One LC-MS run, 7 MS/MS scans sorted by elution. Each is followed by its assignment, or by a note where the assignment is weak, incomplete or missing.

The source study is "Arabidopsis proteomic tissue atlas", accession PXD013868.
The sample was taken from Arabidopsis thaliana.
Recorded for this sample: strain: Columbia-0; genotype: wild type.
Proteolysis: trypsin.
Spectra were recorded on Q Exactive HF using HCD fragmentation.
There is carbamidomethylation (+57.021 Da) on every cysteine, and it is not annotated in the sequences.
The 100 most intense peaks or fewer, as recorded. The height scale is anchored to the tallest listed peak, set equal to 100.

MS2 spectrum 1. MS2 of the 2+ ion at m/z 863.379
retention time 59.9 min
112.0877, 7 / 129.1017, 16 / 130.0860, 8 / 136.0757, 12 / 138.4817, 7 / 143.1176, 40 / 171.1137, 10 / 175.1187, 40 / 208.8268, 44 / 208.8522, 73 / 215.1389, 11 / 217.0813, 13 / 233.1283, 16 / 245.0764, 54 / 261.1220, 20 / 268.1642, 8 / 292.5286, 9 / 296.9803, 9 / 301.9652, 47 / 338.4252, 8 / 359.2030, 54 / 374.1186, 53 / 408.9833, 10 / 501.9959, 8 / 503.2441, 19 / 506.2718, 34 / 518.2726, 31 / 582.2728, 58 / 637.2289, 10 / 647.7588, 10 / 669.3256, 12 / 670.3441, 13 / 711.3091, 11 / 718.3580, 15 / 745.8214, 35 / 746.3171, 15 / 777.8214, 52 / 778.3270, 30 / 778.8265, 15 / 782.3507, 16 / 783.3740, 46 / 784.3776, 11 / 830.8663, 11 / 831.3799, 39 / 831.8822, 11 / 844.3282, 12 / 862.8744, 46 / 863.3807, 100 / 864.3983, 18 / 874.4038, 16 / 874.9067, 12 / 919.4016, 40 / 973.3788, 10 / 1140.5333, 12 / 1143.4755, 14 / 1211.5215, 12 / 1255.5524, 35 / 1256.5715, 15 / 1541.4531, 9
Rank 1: GLPYMEDHAEPYM[Oxidation]R as its M+1 isotope, 98%
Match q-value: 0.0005
Observed mass: 1724.743 Da (M+1 peak)
Assigned peaks: 112.0877: immonium R-NH3, 136.0757: immonium Y, 143.1176: a(2), 171.1137: b(2), 175.1187: y(1), 268.1642: b(3), 518.2726: y(4)-CH4SO, 582.2728: y(4), 647.7588: y(10)²⁺, 711.3091: y(5), 745.8214: y(12)-CH4SO²⁺, 746.3171: y(12)-CH4SO²⁺ M+1, 777.8214: y(12)²⁺, 778.3270: y(12)²⁺ M+1, 778.8265: y(12)²⁺ M+2, 782.3507: y(6), 862.8744: precursor²⁺, 863.3807: precursor²⁺ M+1, 919.4016: y(7), 1143.4755: b(10)

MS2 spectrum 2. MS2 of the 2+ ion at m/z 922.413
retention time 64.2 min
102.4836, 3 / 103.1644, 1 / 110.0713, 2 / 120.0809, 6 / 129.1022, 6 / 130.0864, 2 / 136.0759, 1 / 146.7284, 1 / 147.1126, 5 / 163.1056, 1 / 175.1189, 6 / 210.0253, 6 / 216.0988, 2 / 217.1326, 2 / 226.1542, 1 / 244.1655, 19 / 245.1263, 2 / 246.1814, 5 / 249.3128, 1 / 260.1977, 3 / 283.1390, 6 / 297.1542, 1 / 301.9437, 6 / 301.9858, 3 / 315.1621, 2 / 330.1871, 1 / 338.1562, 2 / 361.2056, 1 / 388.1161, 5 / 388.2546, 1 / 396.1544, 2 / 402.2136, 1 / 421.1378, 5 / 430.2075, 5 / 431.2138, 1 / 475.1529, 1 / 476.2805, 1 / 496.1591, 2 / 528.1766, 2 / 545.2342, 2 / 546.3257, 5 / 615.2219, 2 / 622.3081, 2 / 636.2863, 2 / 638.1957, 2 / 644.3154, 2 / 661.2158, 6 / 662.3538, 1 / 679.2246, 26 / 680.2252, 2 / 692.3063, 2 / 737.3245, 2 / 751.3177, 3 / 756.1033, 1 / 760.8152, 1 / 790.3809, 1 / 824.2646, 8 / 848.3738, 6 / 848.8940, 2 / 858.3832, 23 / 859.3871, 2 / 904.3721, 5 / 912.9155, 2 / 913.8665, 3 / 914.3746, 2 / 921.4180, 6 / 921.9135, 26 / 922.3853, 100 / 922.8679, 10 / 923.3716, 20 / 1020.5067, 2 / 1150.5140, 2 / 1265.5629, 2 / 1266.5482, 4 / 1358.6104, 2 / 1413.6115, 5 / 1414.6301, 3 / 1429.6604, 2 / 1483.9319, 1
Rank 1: FPGQFDGSTDEDASQLK as its M+2 isotope, 98%
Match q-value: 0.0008
Observed mass: 1842.811 Da (M+2 peak)
Assigned peaks: 120.0809: immonium F, 129.1022: y(1)-H2O, 130.0864: y(1)-NH3, 147.1126: y(1), 217.1326: a(2), 245.1263: b(2), 260.1977: y(2), 388.2546: y(3), 402.2136: a(4), 430.2075: b(4), 431.2138: b(4) M+1, 546.3257: y(5), 644.3154: y(6)-NH3, 692.3063: b(6), 790.3809: y(7), 912.9155: precursor-NH3²⁺, 921.4180: precursor²⁺, 921.9135: precursor²⁺ M+1, 1150.5140: y(11), 1265.5629: y(12)

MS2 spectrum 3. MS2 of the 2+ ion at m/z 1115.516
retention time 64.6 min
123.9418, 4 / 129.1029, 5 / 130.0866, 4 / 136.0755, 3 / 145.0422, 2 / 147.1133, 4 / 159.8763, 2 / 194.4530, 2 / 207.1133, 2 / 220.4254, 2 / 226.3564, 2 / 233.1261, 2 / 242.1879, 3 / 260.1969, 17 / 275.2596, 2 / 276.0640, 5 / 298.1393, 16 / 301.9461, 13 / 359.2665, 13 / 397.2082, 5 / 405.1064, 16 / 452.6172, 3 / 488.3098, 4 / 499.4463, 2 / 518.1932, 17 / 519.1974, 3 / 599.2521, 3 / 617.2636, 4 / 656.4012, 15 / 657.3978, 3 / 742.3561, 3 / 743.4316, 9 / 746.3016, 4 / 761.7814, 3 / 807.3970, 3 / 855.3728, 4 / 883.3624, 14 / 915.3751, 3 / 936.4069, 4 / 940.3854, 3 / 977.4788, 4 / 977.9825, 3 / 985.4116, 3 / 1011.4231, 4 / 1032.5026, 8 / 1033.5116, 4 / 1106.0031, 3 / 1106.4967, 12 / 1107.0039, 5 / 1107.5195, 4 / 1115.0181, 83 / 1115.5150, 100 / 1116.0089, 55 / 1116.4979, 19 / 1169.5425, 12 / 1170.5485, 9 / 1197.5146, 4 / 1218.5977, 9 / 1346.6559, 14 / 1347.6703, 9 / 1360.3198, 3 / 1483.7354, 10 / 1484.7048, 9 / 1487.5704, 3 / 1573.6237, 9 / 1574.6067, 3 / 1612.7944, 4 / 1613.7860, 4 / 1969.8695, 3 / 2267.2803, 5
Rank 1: CDELVEHGASVCESPAEVIK as its M+1 isotope, 99%
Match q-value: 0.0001
Observed mass: 2229.017 Da (M+1 peak)
Assigned peaks: 129.1029: y(1)-H2O, 130.0866: y(1)-NH3, 147.1133: y(1), 242.1879: y(2)-H2O, 260.1969: y(2), 276.0640: b(2), 298.1393: internal PAE, 359.2665: y(3), 397.2082: internal PAEV, 405.1064: b(3), 488.3098: y(4), 518.1932: b(4), 519.1974: b(4) M+1, 599.2521: b(11)²⁺, 617.2636: b(5), 656.4012: y(6), 742.3561: y(14)²⁺, 743.4316: y(7), 746.3016: b(6), 883.3624: b(7), 940.3854: b(8), 977.4788: y(18)²⁺, 977.9825: y(18)²⁺ M+1, 985.4116: b(18)²⁺, 1011.4231: b(9), 1032.5026: y(9), 1033.5116: y(9) M+1, 1106.0031: precursor-H2O²⁺, 1106.4967: precursor-NH3²⁺, 1107.0039: precursor-NH3²⁺ M+1, 1115.0181: precursor²⁺, 1115.5150: precursor²⁺ M+1, 1116.0089: precursor²⁺ M+2, 1197.5146: b(11), 1218.5977: y(11), 1346.6559: y(13), 1347.6703: y(13) M+1, 1483.7354: y(14), 1573.6237: b(14), 1612.7944: y(15), 1613.7860: y(15) M+1

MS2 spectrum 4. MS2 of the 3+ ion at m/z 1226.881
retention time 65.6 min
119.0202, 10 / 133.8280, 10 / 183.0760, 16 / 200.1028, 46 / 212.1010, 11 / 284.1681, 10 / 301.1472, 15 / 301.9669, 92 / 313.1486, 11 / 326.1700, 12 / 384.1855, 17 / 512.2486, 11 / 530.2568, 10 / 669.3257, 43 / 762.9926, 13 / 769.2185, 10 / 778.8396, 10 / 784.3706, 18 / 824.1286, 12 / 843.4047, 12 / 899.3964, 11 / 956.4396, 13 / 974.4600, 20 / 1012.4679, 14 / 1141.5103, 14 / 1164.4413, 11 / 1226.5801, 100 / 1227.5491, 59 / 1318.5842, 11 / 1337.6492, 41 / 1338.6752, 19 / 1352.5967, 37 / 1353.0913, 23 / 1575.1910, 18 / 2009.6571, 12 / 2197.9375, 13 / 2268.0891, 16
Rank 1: AQTTQTQTNPSSDDTSSSLSSSEPVELDFESHHK as its M+1 isotope, 85%
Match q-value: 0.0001
Observed mass: 3677.621 Da (M+1 peak)
Assigned peaks: 183.0760: b(2)-NH3, 200.1028: b(2), 212.1010: internal NP, 284.1681: y(2), 301.1472: b(3), 313.1486: internal TNP, 326.1700: internal EPV, 384.1855: b(4)-H2O, 512.2486: b(5)-H2O, 530.2568: b(5), 669.3257: y(11)²⁺, 784.3706: y(6), 899.3964: y(7), 956.4396: b(9)-H2O, 974.4600: b(9), 1012.4679: y(8), 1141.5103: y(9), 1337.6492: y(11), 1352.5967: y(25)²⁺, 1353.0913: y(25)²⁺ M+1

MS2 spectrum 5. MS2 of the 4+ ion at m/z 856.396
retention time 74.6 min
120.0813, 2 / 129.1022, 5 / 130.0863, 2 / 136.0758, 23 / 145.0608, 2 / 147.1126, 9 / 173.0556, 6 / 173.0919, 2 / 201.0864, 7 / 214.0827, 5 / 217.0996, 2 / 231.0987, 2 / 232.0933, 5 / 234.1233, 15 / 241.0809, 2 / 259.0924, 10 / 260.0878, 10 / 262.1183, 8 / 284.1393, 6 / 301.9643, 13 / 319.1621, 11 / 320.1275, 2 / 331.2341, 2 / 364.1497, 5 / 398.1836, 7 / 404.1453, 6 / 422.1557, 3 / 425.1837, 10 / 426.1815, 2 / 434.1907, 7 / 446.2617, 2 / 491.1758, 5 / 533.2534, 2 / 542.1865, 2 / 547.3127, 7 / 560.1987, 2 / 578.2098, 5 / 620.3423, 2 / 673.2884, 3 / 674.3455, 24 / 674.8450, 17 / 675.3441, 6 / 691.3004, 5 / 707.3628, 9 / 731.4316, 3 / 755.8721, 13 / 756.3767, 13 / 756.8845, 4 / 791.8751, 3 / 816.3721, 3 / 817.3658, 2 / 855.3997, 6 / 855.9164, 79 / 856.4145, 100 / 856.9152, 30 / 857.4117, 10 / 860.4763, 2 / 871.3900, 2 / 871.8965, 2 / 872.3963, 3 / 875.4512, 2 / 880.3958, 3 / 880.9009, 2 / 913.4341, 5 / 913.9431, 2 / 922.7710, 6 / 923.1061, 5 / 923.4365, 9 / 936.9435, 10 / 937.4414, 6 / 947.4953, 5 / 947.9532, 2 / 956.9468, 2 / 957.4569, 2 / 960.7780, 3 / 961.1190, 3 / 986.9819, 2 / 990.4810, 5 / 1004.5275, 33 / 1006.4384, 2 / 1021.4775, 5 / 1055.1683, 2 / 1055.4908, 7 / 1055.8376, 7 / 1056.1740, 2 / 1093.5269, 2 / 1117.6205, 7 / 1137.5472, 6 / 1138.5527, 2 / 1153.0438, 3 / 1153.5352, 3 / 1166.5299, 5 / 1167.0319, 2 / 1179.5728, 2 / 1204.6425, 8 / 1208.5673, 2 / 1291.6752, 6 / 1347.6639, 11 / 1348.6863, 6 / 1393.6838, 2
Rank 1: DGSPWNPTHVGDTSVLQNDGHN[Deamidated]GLSESSGSITR, 80%
Observed mass: 3421.555 Da
Assigned peaks: 145.0608: a(2), 173.0556: b(2), 232.0933: a(3), 260.0878: b(3), 620.3423: y(6), 707.3628: y(7), 816.3721: y(16)²⁺, 871.3900: y(17)-H2O²⁺, 871.8965: y(17)-NH3²⁺, 872.3963: y(17)-NH3²⁺ M+1, 880.3958: y(17)²⁺, 880.9009: y(17)²⁺ M+1, 922.7710: y(27)³⁺, 923.1061: y(27)³⁺ M+1, 923.4365: y(27)³⁺ M+2, 936.9435: y(18)²⁺, 937.4414: y(18)²⁺ M+1, 960.7780: y(28)³⁺, 961.1190: y(28)³⁺ M+1, 1021.4775: y(20)-NH3²⁺, 1055.1683: y(30)³⁺, 1093.5269: y(11), 1166.5299: y(23)²⁺, 1167.0319: y(23)²⁺ M+1, 1208.5673: y(12)

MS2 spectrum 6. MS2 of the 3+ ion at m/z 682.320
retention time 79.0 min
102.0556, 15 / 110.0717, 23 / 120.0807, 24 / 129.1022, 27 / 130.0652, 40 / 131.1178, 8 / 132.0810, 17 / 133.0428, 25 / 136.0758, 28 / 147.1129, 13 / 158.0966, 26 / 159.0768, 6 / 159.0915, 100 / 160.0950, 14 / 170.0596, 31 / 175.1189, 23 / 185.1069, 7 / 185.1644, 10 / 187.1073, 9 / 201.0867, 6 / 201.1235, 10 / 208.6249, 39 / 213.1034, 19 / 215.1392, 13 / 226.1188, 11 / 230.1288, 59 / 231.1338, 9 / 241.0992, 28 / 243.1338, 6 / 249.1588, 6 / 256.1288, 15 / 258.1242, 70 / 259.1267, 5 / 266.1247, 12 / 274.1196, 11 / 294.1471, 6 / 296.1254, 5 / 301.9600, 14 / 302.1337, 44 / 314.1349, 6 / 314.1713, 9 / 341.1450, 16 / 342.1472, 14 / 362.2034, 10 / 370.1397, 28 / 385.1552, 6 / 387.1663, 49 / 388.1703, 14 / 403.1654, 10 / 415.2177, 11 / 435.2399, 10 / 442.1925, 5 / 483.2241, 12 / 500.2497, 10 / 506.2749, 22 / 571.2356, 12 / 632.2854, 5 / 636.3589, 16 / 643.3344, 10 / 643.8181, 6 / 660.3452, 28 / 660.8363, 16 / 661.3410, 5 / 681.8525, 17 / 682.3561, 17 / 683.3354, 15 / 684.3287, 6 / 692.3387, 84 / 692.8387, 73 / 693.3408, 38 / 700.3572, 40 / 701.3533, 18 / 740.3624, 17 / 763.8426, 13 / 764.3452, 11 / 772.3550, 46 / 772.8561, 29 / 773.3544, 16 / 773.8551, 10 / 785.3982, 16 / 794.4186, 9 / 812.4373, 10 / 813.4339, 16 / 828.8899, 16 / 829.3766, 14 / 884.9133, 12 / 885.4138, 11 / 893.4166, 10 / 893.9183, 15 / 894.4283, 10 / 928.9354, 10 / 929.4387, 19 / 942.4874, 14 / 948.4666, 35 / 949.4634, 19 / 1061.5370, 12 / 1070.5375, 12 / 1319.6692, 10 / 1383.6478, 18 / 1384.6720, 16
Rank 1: WAELCPSEQEIGHALM[Oxidation]R as its M+2 isotope, 99%
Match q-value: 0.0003
Observed mass: 2043.938 Da (M+2 peak)
Assigned peaks: 102.0556: immonium E, 110.0717: immonium H, 133.0428: immonium C(cam), 159.0915: immonium W, 160.0950: immonium W M+1, 175.1189: y(1), 201.0867: internal AE, 215.1392: internal EL-CO, 230.1288: a(2), 231.1338: a(2) M+1, 243.1338: internal EL, 258.1242: b(2), 259.1267: b(2) M+1, 266.1247: internal GHA, 274.1196: internal LC, 296.1254: internal PSE-H2O, 314.1349: internal PSE, 314.1713: internal AEL, 385.1552: internal ELC-H2O, 387.1663: b(3), 388.1703: b(3) M+1, 403.1654: internal ELC, 435.2399: y(3), 442.1925: internal PSEQ, 500.2497: b(4), 506.2749: y(4), 571.2356: internal PSEQE, 636.3589: y(6)-CH4SO, 643.3344: y(5), 643.8181: y(11)²⁺, 692.3387: y(12)²⁺, 692.8387: y(12)²⁺ M+1, 693.3408: y(12)²⁺ M+2, 700.3572: y(6), 763.8426: y(13)-NH3²⁺, 764.3452: y(13)-NH3²⁺ M+1, 772.3550: y(13)²⁺, 772.8561: y(13)²⁺ M+1, 773.3544: y(13)²⁺ M+2, 773.8551: y(13)²⁺ M+3, 813.4339: y(7), 828.8899: y(14)²⁺, 884.9133: y(15)-NH3²⁺, 885.4138: y(15)-NH3²⁺ M+1, 893.4166: y(15)²⁺, 893.9183: y(15)²⁺ M+1, 928.9354: y(16)²⁺, 929.4387: y(16)²⁺ M+1, 942.4874: y(8), 1070.5375: y(9), 1319.6692: y(12)-CH4SO

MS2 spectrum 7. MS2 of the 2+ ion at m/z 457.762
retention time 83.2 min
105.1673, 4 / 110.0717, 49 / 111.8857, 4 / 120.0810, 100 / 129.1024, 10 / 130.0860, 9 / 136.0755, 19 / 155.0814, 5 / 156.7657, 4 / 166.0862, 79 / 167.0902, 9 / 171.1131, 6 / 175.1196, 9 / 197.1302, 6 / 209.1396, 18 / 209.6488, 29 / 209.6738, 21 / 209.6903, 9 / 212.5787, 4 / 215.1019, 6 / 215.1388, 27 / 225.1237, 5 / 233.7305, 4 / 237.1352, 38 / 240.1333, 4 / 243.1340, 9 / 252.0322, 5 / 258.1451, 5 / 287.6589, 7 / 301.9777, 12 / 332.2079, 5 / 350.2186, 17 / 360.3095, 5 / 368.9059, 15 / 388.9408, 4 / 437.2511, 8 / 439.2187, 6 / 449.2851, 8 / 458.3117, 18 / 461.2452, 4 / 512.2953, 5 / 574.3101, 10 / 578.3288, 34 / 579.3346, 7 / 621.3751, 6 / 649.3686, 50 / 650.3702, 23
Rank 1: HVLVEAVF as its M+1 isotope, 99%
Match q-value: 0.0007
Observed mass: 913.509 Da (M+1 peak)
Assigned peaks: 110.0717: immonium H, 120.0810: immonium F, 166.0862: y(1), 167.0902: y(1) M+1, 171.1131: internal AV, 209.1396: a(2), 237.1352: b(2), 332.2079: b(3)-H2O, 350.2186: b(3), 449.2851: b(4), 578.3288: b(5), 579.3346: b(5) M+1, 621.3751: a(6), 649.3686: b(6), 650.3702: b(6) M+1